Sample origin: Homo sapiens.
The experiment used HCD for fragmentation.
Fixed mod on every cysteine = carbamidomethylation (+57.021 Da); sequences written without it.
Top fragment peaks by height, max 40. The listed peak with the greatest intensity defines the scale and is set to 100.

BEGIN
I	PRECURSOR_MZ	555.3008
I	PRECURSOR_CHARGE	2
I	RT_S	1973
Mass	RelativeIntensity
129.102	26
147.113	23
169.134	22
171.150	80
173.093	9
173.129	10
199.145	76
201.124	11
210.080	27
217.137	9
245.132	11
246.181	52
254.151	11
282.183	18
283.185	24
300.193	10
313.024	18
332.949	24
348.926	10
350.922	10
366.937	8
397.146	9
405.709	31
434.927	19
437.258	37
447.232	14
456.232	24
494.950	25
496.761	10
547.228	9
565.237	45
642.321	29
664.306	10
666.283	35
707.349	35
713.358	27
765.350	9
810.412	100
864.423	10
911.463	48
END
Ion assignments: y1 = 147.113 | y2 = 246.181 | y6 = 642.321 | y7 = 713.358 | y8 = 810.412 | y8^2 = 405.709 | y9 = 911.463 | y9^2 = 456.232 | b2 = 199.145 | b3 = 300.193 | b9 = 864.423 | y1-18 = 129.102 | y9-18^2 = 447.232 | y10-18^2 = 496.761 | b3-18 = 282.183 | a2 = 171.150 | VT-28 internal = 173.129 | VT internal = 201.124 | GHSD internal = 397.146 | PAGHSD internal = 565.237
Peptide: VVTPAGHSDVK
Estimated confidence: 0.99
Theoretical neutral mass: 1108.5877 Da
Cleavages seen: 6 of 10
From protein: General transcription factor IIH subunit 4 (GTF2H4, Q92759)
Order not shown by the fragments: G6-D9